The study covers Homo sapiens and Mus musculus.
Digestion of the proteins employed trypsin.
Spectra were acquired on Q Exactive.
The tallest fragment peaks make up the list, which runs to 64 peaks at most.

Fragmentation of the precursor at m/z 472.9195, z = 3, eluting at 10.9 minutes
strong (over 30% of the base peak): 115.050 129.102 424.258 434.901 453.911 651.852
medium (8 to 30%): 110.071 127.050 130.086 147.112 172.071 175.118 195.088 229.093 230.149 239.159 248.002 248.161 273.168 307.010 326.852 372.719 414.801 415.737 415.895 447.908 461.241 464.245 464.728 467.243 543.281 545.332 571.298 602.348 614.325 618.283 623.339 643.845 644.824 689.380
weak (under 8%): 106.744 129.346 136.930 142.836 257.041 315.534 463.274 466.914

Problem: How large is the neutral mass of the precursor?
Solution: A neutral mass of 1415.737 Da follows from (m/z − 1.00728) × 3.

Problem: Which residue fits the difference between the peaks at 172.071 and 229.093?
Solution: Measured gap 57.022 versus residue mass 57.021: a match to glycine (G).

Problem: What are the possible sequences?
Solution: GGGGNEKKSGPTVTK, probability 0.99

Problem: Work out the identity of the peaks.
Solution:
- b2, 115.05
- y1-H2O, 129.10
- y1-NH3, 130.09
- y1, 147.11
- b3, 172.07
- b4, 229.09
- y2-H2O, 230.15
- y2, 248.16
- y5++, 273.17
- y12+++, 415.90
- y13+++, 434.90
- y14+++, 453.91
- p-H2O+++, 466.91
- p-NH3+++, 467.24
- y5, 545.33
- y6, 602.35
- y12++, 623.34
- y13++, 651.85
- y7, 689.38